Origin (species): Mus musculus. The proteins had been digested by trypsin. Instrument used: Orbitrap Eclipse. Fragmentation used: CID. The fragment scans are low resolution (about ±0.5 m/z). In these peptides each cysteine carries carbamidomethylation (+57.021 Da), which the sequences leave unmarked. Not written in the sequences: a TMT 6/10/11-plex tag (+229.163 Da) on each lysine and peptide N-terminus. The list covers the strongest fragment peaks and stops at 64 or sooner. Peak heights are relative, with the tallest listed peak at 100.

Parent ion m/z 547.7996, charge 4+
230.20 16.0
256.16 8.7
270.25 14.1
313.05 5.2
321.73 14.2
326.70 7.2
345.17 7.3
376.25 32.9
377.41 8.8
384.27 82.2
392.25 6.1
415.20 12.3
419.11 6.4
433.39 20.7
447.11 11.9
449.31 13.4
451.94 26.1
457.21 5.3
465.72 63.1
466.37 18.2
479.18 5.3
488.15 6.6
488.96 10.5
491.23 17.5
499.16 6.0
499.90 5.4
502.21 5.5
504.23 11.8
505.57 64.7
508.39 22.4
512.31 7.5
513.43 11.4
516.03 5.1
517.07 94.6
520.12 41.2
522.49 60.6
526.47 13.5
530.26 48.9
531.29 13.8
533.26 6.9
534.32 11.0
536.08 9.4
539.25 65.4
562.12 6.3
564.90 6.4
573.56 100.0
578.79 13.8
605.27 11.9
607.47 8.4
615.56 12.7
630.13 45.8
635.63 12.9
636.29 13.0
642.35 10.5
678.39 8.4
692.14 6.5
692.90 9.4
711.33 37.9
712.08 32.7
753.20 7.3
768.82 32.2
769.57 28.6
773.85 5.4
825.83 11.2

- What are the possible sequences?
  DGHLDYLIGGLYHEK
Chance of being right: 99%
Other contenders: none

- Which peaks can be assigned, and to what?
  y1 (376.25), y2 (505.57), y3 (642.35), y3^2+ (321.73), y7^2+ (517.07), y8^2+ (573.56), y9^2+ (630.13), y10^2+ (711.33), y11^2+ (768.82), y12^2+ (825.83), y14^3+ (615.56), b1 (345.17), b3 (539.25), b3^2+ (270.25), b4^2+ (326.70), b6^2+ (465.72), b7^2+ (522.49), b8^2+ (578.79), b9^2+ (607.47), b10^2+ (636.29), b12^2+ (773.85), b5^2+ or b2-18 (384.27), y1 isotope (377.41)